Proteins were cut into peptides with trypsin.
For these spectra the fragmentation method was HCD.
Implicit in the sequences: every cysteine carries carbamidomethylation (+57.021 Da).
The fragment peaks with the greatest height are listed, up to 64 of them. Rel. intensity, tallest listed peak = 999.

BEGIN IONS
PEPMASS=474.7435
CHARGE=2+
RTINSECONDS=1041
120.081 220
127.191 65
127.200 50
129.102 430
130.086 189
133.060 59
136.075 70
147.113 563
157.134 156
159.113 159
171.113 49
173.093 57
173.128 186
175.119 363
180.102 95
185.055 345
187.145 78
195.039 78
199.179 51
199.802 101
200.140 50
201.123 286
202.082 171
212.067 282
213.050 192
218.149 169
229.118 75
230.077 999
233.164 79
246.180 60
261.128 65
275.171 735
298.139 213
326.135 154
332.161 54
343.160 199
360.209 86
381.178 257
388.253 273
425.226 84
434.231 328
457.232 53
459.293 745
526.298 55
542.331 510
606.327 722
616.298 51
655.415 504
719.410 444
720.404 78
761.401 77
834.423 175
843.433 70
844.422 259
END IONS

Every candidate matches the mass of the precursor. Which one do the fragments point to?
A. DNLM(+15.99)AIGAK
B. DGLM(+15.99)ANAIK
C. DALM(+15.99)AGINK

The answer is A. Matching b and y ions: 10 for A, 1 for B and 1 for C.

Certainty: confident, 99%
Annotation: 147.11 [y_1]; 218.15 [y_2]; 275.17 [y_3]; 388.25 [y_4]; 459.29 [y_5]; 606.33 [y_6]; 719.41 [y_7]; 360.21 [y_7++]; 230.08 [b_2]; 343.16 [b_3]; 129.10 [y_1-H2O]; 130.09 [y_1-NH3]; 200.14 [y_2-H2O]; 201.12 [y_2-NH3]; 542.33 [y_6-CH4SO]; 655.42 [y_7-CH4SO]; 212.07 [b_2-H2O]; 213.05 [b_2-NH3]; 326.14 [b_3-NH3]; 202.08 [a_2]; 171.11 [internal IG]; 261.13 [internal LM(+15.99)]; 332.16 [internal LM(+15.99)A]